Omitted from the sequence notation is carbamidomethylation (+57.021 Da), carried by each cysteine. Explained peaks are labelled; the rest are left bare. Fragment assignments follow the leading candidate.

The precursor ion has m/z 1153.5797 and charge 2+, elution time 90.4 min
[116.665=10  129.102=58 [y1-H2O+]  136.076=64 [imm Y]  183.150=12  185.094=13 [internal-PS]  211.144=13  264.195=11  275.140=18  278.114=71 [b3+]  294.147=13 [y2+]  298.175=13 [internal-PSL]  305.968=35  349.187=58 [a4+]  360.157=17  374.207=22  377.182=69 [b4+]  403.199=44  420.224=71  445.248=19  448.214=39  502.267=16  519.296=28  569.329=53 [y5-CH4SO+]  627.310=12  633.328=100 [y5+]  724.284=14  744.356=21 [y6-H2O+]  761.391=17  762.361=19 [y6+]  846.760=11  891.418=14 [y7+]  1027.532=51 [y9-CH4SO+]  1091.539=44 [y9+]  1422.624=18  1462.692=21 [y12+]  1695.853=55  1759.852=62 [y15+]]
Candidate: GYGVVAPSLEELSLEEPEIM(+15.99)K
Est. probability: 90%
Mods: oxidation on M20
Precursor error: +2.1 ppm
Share of listed intensity explained: 61%
Bonds covered: 9 of 20
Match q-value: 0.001
Protein: Stage IV sporulation protein A (spoIVA, Q182W3)
Residues: 363-383
Organism: Clostridioides difficile
Observed mass: 2305.145 Da

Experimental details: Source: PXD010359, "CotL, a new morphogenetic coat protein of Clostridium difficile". The biological source of the sample is Clostridioides difficile 630. Spore protein pellets in 8 M urea/100 mM NH4HCO3, sonicated, reduced (TCEP), alkylated (iodoacetamide), digested with Lys-C then trypsin, C18 desalted; nLC-1000 coupled to Q Exactive HF, DDA. Conditions of this sample: strain: 630; material: spores; extract: total spore proteins, urea 8 M. Enzyme used for proteolysis: trypsin. Mass spectrometer: Q Exactive HF. Fragmentation method: HCD.